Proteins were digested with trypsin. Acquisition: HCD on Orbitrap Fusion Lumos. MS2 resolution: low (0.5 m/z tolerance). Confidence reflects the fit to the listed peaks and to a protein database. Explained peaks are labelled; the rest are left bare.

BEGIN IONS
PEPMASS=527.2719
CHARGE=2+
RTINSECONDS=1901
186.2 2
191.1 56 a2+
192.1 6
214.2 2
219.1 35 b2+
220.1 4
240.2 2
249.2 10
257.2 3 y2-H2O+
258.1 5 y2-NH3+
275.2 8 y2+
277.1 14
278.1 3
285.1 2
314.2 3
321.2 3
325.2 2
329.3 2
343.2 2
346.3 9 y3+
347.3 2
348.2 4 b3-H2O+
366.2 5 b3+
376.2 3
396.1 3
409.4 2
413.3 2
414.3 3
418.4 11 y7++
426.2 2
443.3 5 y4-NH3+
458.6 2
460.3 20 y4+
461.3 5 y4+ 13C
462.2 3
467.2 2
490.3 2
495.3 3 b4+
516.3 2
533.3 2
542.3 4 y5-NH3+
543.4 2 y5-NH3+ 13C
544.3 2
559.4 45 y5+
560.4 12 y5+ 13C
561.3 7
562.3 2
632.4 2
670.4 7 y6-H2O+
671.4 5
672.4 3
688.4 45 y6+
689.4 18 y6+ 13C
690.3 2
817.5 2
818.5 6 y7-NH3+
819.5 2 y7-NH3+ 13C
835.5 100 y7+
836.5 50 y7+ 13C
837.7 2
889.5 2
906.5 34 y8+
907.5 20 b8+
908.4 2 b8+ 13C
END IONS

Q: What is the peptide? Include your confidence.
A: FAFEVNAQK (near certain, 99%)

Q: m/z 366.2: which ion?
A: The annotation at m/z 366.2 is b3+, which stands for the first 3 residues (FAF), charge 1+.

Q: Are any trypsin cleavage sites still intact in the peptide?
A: None were missed.

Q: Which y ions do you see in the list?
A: y2, y3, y4, y5, y6, y7 and y8.